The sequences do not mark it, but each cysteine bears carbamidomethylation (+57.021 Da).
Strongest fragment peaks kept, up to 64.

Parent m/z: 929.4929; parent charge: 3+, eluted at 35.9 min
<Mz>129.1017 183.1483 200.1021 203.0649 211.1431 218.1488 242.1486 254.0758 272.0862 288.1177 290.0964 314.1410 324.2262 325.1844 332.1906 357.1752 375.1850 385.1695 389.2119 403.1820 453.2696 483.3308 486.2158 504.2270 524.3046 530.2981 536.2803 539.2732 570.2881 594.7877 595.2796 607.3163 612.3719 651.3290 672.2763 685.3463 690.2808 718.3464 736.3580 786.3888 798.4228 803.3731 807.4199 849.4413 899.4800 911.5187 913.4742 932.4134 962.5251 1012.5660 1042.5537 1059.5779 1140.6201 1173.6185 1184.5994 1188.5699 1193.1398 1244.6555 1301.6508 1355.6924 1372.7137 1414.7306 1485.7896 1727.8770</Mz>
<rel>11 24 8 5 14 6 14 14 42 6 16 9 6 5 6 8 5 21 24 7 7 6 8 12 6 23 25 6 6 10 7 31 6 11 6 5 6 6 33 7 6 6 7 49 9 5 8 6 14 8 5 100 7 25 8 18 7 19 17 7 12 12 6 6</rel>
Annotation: 218.1488 = y2+ +AK | 332.1906 = y3+ +N | 389.2119 = y4+ +G | 536.2803 = y5+ +F | 607.3163 = y6+ +A | 736.3580 = y7+ +E | 849.4413 = y8+ +L | 962.5251 = y9+ +I | 1059.5779 = y10+ +P | 1173.6185 = y11+ +N | 1244.6555 = y12+ +A | 1372.7137 = y13+ +Q | 1485.7896 = y14+ +L | 203.0649 = b2+ +DS | 290.0964 = b3+ +S | 403.1820 = b4+ +I | 504.2270 = b5+ +T | 803.3731 = b8+ +GEL | 932.4134 = b9+ +E | 1188.5699 = b11+ +KQ | 594.7877 = b11++ | 1301.6508 = b12+ +L | 651.3290 = b12++ | 1414.7306 = b13+ +L | 807.4199 = b15++ +QA | 1727.8770 = b16+ +N | 129.1017 = y1-H2O+ | 718.3464 = y7-H2O+ | 1042.5537 = y10-NH3+ | 1355.6924 = y13-NH3+ | 272.0862 = b3-H2O+ | 385.1695 = b4-H2O+ | 486.2158 = b5-H2O+ | 672.2763 = b7-H2O+ | 375.1850 = a4+ | 183.1483 = int. PI-CO | 200.1021 = int. QA | 211.1431 = int. PI | 242.1486 = int. QL | 288.1177 = int. TGE | 324.2262 = int. PIL | 325.1844 = int. NPI | 453.2696 = int. PILE | 524.3046 = int. PILEA
Match: DSSITGELEKQLLQANPILEAFGNAK
Posterior probability: 0.99
Explained intensity: 81%
Cleavages seen: 20 of 25
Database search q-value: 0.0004
Protein: Myosin-11 (Myh11, O08638)
Organism: Mus musculus
Observed mass: 2785.457 Da
Order taken from the database: D1-S2, G6-L8, K10-Q11, A25-K26

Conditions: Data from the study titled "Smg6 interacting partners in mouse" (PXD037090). Taxonomy: Mus musculus. Sample details: material: testis lysate; treatment: immunoprecipitation with anti-SMG6. The protein sample was treated with trypsin for digestion. Spectra from LTQ Orbitrap Elite, fragmentation method HCD.